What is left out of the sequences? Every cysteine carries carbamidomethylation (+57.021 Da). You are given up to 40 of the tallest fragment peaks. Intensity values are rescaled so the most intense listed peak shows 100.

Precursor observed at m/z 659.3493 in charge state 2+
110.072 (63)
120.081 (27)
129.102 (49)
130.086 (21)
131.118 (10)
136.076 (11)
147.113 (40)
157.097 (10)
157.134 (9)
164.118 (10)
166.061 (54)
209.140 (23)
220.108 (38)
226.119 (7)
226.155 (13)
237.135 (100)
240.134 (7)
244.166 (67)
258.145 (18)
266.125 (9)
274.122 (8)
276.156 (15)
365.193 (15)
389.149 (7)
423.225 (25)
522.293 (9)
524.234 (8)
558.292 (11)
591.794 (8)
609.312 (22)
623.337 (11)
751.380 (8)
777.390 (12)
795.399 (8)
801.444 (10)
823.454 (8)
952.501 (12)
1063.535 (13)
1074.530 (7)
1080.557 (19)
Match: VHQESLTVFEK picked at isotope +1
Estimated probability: 90%
Runners-up: LCDKPVVFDPK - 5%
The evidence is split between these peptides.
PTMs: none | Explained intensity: 63%
Fragment ions under the best match:
ion	m/z
imm. H	110.072
imm. F	120.081
y1-18	129.102
y1-17	130.086
y1	147.113
a2	209.140
b2	237.135
y2-18	258.145
internal HQ	266.125
y2	276.156
b3	365.193
y3	423.225
y4	522.293
y10^2	609.312
y5	623.337
b7-18	777.390
b7	795.399
y7	823.454
y8	952.501
y9-17	1063.535
y9	1080.557

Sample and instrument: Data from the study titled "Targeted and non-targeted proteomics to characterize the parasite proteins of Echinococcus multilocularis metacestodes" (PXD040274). The sample originates from Echinococcus multilocularis. Sample conditions: material: metacestode vesicle tissue; method: nanoLC C18, Q Exactive, data-dependent label-free. Peptides were generated by digestion with trypsin. Which fragmentation method? HCD.